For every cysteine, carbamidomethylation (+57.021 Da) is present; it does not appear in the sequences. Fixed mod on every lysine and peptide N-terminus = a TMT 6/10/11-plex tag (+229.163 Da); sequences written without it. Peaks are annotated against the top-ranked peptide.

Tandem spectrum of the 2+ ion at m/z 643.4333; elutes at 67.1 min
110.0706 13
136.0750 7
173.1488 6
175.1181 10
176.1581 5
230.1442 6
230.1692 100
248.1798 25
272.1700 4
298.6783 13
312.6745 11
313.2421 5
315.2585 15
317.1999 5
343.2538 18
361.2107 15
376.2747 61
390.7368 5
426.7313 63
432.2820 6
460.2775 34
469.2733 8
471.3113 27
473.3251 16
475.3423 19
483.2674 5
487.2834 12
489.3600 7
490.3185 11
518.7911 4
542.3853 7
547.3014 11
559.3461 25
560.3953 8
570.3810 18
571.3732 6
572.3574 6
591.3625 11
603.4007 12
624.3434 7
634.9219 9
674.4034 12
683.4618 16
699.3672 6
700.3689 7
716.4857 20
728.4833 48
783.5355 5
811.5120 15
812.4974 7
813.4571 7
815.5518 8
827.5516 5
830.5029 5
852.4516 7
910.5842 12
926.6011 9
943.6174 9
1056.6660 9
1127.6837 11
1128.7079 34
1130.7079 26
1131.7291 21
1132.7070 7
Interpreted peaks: 230.1692 tag ion, 315.2585 a1, 343.2538 b1, 376.2747 y1, 469.2733 internal QVLQ, 471.3113 b2, 475.3423 y2, 542.3853 a3, 570.3810 b3, 603.4007 y3, 634.9219 prec-NH3 2+, 683.4618 b4, 716.4857 y4, 811.5120 b5, 815.5518 y5, 910.5842 b6, 943.6174 y6
Rank 1: LQVLQVK (prob. 99%)
PTMs: only the fixed ones
Chemical formula: C54[13C]8H110N12[15N]2O14
Error: -1.1 ppm
Intensity explained: 39%
Cleavages seen: 6 of 6
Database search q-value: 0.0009
Protein: ATPase family gene 2 protein homolog A (Afg2a, Q3UMC0)
Location: 189-195
Protein's organism: Mus musculus
Stretches of unproven order: none
Probably mixed in: MVVPAALK (2+, m/z 643.92): 460.2775 b2, 489.3600 y2, 559.3461 b3, 560.3953 y3, 728.4833 y5, 827.5516 y6

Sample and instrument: Species listed for the study: Homo sapiens and Mus musculus. Digested with trypsin. Fragmentation used: HCD.